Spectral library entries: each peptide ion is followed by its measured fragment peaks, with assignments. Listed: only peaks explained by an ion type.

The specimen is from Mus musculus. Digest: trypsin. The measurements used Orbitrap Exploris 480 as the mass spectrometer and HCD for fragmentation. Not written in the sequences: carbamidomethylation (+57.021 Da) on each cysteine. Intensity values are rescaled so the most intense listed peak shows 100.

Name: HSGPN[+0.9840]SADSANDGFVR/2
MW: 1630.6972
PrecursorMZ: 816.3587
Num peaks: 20
110.07 83 immonium H
175.12 30 y1
225.10 100 b2
282.12 22 b3
478.28 62 y4
494.20 33 b5
704.31 29 y14++
747.83 17 y15++
748.33 19 y15++ 13C
761.37 40 y7-NH3
767.31 13 b8
865.40 32 y8
1051.48 25 y10
1138.52 68 y11
1154.42 20 b12
1253.52 38 y12
1350.57 35 y13
1358.54 13 b14
1407.59 53 y14
1494.64 32 y15
Est. probability: 0.98

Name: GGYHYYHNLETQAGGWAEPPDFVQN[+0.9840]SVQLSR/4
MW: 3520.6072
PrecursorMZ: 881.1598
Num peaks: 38
110.07 4 immonium H
120.08 19 immonium F
136.08 4 immonium Y
159.09 14 immonium W
175.12 5 y1
201.09 6 internal AE
262.15 7 y2
263.10 8 internal DF
310.14 11 internal PPD
457.21 11 internal PPDF
503.29 13 y4
556.28 11 internal PPDFV
602.37 5 y5
689.39 13 y6
735.38 5 y13-H2O++
735.88 7 y13-H2O++ 13C
744.38 100 y13++
767.84 8 b13++
768.35 12 b13++ 13C
796.35 9 b14++
804.42 22 y7
824.86 21 b15++
825.37 24 b15++ 13C
835.41 5 y15-H2O++
909.40 6 b16-NH3++
917.91 14 b16++
932.48 33 y8
944.91 6 b17-NH3++
953.42 16 b17++
953.91 26 b17++ 13C
1009.44 12 b18-NH3++
1017.94 27 b18++
1018.44 38 b18++ 13C
1031.55 9 y9
1234.53 7 b10
1390.69 7 y12
1391.70 8 y12 13C
1487.76 10 y13
Est. probability: 0.99